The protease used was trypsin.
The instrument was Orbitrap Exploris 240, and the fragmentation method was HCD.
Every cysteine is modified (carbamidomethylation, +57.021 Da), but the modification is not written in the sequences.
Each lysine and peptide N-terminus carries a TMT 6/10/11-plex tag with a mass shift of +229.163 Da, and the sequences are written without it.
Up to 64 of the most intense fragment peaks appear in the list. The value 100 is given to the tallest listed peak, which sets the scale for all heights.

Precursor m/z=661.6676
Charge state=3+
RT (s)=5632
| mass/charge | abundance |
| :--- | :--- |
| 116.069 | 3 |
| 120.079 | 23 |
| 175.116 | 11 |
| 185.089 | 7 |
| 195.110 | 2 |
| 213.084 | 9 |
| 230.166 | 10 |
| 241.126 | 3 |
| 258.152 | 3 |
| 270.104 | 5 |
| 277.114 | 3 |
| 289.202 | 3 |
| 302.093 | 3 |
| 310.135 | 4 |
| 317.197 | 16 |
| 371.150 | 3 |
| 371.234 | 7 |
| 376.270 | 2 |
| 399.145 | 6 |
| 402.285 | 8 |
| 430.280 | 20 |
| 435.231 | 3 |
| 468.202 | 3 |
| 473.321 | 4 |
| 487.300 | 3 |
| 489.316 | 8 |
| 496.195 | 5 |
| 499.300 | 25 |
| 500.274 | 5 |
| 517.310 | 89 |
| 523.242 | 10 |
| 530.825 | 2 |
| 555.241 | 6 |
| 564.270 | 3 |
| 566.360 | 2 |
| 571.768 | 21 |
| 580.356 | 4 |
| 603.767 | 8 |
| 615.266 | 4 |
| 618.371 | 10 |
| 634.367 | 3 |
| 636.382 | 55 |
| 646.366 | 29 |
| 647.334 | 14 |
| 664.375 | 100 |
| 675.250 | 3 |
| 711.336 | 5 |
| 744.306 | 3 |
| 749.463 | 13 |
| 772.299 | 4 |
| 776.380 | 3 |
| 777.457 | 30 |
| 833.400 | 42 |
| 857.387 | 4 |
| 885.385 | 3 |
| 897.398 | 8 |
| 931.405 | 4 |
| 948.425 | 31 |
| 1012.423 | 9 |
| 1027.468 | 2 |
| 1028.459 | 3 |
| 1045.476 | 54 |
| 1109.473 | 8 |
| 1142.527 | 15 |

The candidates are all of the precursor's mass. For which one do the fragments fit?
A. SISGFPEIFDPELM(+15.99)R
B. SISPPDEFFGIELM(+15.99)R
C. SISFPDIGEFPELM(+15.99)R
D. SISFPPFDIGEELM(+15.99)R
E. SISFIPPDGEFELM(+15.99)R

E, sequence SISFIPPDGEFELM(+15.99)R. The b and y ions that match come to 6 for A, 6 for B, 7 for C, 7 for D and 14 for E.

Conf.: firm, 99%
Assigned peaks: 120.08 immonium F; 175.12 y1; 185.09 int(PD-CO); 195.11 int(PP); 213.08 int(PD); 230.17 whole tag; 258.15 y2-CH4SO; 270.10 int(PDG); 277.11 int(EF); 289.20 a1; 302.09 int(DGE); 310.14 int(PPD); 317.20 b1; 371.23 y3-CH4SO; 399.15 int(PDGE); 402.29 a2; 430.28 b2; 435.23 y3; 489.32 a3; 496.20 int(PPDGE); 499.30 b3-H2O; 500.27 y4-CH4SO; 517.31 b3; 523.24 y9-CH4SO++; 555.24 y9++; 564.27 y4; 571.77 y10-CH4SO++; 603.77 y10++; 636.38 a4; 646.37 b4-H2O; 664.38 b4; 675.25 int(PDGEFE); 711.34 y5; 749.46 a5; 776.38 y6-CH4SO; 777.46 b5; 833.40 y7-CH4SO; 897.40 y7; 948.43 y8-CH4SO; 1012.42 y8; 1045.48 y9-CH4SO; 1109.47 y9; 1142.53 y10-CH4SO